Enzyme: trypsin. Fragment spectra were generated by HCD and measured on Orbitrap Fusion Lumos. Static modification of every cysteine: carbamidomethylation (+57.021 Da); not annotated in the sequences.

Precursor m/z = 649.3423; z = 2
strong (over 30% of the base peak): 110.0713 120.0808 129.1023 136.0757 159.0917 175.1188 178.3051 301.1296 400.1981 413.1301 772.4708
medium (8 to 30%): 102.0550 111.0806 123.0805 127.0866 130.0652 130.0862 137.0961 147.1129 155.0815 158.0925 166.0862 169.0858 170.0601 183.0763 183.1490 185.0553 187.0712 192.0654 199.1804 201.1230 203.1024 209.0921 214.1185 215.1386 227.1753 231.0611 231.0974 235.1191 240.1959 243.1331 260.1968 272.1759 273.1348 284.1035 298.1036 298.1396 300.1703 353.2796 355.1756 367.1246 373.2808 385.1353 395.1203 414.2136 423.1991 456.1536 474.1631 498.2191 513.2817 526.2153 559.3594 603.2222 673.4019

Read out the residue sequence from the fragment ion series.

The precursor is at m/z 649.3423, its charge is 2+, and its neutral mass is 1296.670 Da.

y series, C-terminal residue first, counted from water plus a proton (19.018):
y1 147.1129: +128.0951 = K
y2 260.1968: +113.0839 = L/I
y3 373.2808: +113.0840 = L/I
y4 559.3594: +186.0786 = W
y5 673.4019: +114.0425 = N
y6 772.4708: +99.0689 = V
Step from the final y ion to the whole peptide (MH+): 525.21 = an unread stretch

In the b series, reading runs from the N-terminus and begins at a proton (1.007):
b ion 183.0763: +182.0690 = an unread stretch
b ion 298.1036: +115.0273 = D
b ion 413.1301: +115.0265 = D
b ion 526.2153: +113.0852 = L/I

Putting the steps together: <182.0690>DDLVNWLLK. This is not a full sequence. L stands for leucine or isoleucine, which have the same mass.

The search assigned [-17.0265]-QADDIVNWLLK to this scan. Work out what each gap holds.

- [-17.0265]-QA: calculated 182.069, observed 182.0690
The peptide's calculated mass is 1296.671 Da.

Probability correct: 99%
Ion assignments:
147.11: y1
260.20: y2
373.28: y3
559.36: y4
673.40: y5
772.47: y6
183.08: b2
298.10: b3
413.13: b4
526.22: b5
129.10: y1-H2O
130.09: y1-NH3
395.12: b4-H2O
155.08: a2
385.14: a4
498.22: a5
400.20: int(VNW)
414.21: int(NWL)
513.28: int(IVNW)
159.09: immonium W